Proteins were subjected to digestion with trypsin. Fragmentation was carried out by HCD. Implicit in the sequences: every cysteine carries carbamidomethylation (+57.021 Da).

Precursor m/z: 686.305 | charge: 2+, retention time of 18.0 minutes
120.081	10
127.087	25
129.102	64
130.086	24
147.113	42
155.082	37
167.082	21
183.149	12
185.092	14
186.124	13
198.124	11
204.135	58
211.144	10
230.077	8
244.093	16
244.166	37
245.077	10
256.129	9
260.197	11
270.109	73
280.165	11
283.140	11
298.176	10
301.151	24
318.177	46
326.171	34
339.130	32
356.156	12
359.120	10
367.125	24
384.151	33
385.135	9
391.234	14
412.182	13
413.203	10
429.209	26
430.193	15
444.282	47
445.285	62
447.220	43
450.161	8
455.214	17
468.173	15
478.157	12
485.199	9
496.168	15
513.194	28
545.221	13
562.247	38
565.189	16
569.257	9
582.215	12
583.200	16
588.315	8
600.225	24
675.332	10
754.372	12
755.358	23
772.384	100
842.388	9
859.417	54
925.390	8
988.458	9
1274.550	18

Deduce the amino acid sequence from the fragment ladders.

The uncharged mass of the precursor at m/z 686.305 (2+) is 1370.595 Da.

Stepping through the y ions from the C-terminus, beginning from water plus a proton (19.018):
y1 147.113: +128.095 = K
y2 204.135: +57.022 = G
y3 318.177: +114.042 = N
y4 447.220: +129.043 = E
y5 562.247: +115.027 = D
y6 675.332: +113.085 = L/I
y7 772.384: +97.052 = P
y8 859.417: +87.033 = S
y9 988.458: +129.041 = E
y 1274.550: +286.092 = an unresolved gap
Delta (MH+ - last y): 97.05 = P

b series from the N-terminal end, starting value H+ (1.007):
b2 155.082: +154.075 = possibly G + P
b3 270.109: +115.027 = D
b4 384.151: +114.042 = N
b5 513.194: +129.043 = E
b6 600.225: +87.031 = S
b 925.390: +325.165 = an unresolved gap

Across the two ladders, b 155.082 to the complement of y 1274.550: 57.02 = G

Result: PGDNESPLDENGK, 1370.595 Da (calculated). The mass differences alone cannot distinguish L from I.

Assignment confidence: confident
Interpreted peaks:
127.087 → a2
129.102 → y1-H2O
130.086 → y1-NH3
147.113 → y1
155.082 → b2
167.082 → int SP-H2O
183.149 → int PL-CO
185.092 → int SP
186.124 → y2-H2O
204.135 → y2
211.144 → int PL
230.077 → int DN
244.093 → int NE
245.077 → int DE
270.109 → b3
280.165 → int SPL-H2O
298.176 → int SPL
301.151 → y3-NH3
318.177 → y3
326.171 → int PLD
356.156 → a4
359.120 → int DNE
367.125 → b4-NH3
384.151 → b4
413.203 → int SPLD
429.209 → y4-H2O
430.193 → y4-NH3
447.220 → y4
455.214 → int PLDE
485.199 → a5
496.168 → b5-NH3
513.194 → b5
545.221 → y5-NH3
562.247 → y5
569.257 → int PLDEN
582.215 → b6-H2O
583.200 → b6-NH3
600.225 → b6
675.332 → y6
754.372 → y7-H2O
755.358 → y7-NH3
772.384 → y7
842.388 → y8-NH3
859.417 → y8
925.390 → b9
988.458 → y9
1274.550 → y12